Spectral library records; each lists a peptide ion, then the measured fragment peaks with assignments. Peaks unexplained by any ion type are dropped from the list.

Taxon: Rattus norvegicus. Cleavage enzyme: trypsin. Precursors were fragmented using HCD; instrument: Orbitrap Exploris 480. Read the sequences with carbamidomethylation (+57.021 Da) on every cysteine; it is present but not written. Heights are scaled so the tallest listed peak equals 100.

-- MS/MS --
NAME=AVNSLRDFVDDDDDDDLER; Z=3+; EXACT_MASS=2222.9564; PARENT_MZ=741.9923
m/e  rel. int. [%]  assignment
1222.4337  63  y10
1107.4075  41  y9
1027.4343  100  y17++
1018.9215  35  y17-NH3++
992.3725  33  y8
970.4169  43  y16++
903.4650  55  b8
877.3419  45  y7
762.3226  50  y6
647.3018  37  y5
532.2725  54  y4
417.2466  31  y3
175.1186  20  y1
171.1130  20  b2
143.1183  58  a2
Probability correct: 99%

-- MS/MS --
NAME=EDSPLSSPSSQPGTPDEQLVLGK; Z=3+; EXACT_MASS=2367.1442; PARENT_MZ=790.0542
m/e  rel. int. [%]  assignment
1253.6750  71  y12
1235.6711  26  y12-H2O
1156.6211  12  y11
1099.6028  9  y10
998.5535  100  y9
901.4927  12  y8
817.9236  8  y16-H2O++
786.4738  16  y7
716.3071  15  b7
698.2979  12  b7-H2O
682.3439  24  PDEQLV internal
629.2844  9  b6
627.8443  27  y12++ iso1
627.3409  24  y12++
618.3417  22  y12-H2O++
611.2693  9  b6-H2O
583.2709  20  PDEQL internal
541.2967  12  y10-H2O++
529.3696  10  y5
499.7801  39  y9++
470.1855  11  PDEQ internal
416.2874  7  y4
411.1536  18  b4-H2O
400.1815  24  PSSQ internal
342.1282  11  PDE internal
317.2188  27  y3
314.0983  9  b3-H2O
298.1760  10  SPL internal
280.1650  8  SPL-H2O internal
256.1285  18  PGT internal
245.0777  7  b2
227.0663  9  b2-H2O
213.0877  8  PD internal
204.1347  26  y2
185.0924  13  SP internal
155.0816  12  PG internal
Probability correct: 99%